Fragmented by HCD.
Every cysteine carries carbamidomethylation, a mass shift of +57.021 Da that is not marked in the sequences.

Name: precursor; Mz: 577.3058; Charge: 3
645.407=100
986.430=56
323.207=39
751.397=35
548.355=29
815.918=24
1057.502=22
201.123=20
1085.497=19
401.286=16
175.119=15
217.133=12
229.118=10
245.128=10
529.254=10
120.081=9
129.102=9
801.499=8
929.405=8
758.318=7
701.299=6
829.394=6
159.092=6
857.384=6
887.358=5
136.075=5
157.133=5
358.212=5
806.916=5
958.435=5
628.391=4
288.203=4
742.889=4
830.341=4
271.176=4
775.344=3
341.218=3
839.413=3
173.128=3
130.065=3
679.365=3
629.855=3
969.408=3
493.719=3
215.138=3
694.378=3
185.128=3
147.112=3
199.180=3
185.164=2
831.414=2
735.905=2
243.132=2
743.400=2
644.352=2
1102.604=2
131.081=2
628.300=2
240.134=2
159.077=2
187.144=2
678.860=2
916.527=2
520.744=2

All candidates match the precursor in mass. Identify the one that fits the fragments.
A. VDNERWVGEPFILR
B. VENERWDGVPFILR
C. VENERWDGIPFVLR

Candidate B. b and y ions matched in the spectrum: 8 for A, 19 for B and 14 for C.

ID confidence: very strong
Annotation: y1 = 175.119, y2 = 288.203, y3 = 401.286, y4 = 548.355, y5 = 645.407, y5^2 = 323.207, y7 = 801.499, y8 = 916.527, y9 = 1102.604, y10^2 = 629.855, y11^2 = 694.378, y12^2 = 751.397, y13^2 = 815.918, b2 = 229.118, b5 = 628.300, b7 = 929.405, b8 = 986.430, b8^2 = 493.719, b9 = 1085.497, y2-17 = 271.176, y12-17^2 = 742.889, y13-18^2 = 806.916, b8-17 = 969.408, a2 = 201.123, a8 = 958.435, a9 = 1057.502, internal-PF-28 = 217.133, internal-PF = 245.128, internal-PFI = 358.212, immonium F = 120.081, immonium W = 159.092